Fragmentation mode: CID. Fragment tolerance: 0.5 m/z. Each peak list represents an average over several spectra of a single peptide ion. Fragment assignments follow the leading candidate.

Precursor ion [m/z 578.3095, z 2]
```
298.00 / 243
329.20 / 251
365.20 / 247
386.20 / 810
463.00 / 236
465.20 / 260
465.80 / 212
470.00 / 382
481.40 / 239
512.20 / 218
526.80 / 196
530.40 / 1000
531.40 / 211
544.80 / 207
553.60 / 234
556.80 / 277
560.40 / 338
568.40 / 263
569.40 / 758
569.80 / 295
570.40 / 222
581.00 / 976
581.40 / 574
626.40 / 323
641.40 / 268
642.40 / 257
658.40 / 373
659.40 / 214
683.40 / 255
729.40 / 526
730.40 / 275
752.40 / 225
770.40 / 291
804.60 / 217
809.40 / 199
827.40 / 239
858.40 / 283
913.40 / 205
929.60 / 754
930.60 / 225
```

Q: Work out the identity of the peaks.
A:
m/z 329.20: y3
m/z 386.20: y4
m/z 530.40: y6
m/z 658.40: y7
m/z 729.40: y8
m/z 365.20: y8^2
m/z 858.40: y9
m/z 929.60: y10
m/z 626.40: b6
m/z 683.40: b7
m/z 770.40: b8
m/z 827.40: b9
m/z 752.40: b8-H2O
m/z 809.40: b9-H2O
m/z 569.40: p-H2O^2
m/z 531.40: y6+i
m/z 730.40: y8+i
m/z 930.60: y10+i

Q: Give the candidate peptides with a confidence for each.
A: LLAEAQGSGPGR
Certainty: near certain

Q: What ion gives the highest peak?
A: The ion observed at m/z 530.40 is y6. It represents the last 6 residues (GSGPGR), charge 1+.

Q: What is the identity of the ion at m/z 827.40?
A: The ion b9 accounts for m/z 827.40: the first 9 residues (LLAEAQGSG), charge 1+.

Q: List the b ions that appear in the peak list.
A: b6, b7, b8 and b9.

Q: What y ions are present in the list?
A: y3, y4, y6, y7, y8, y9 and y10.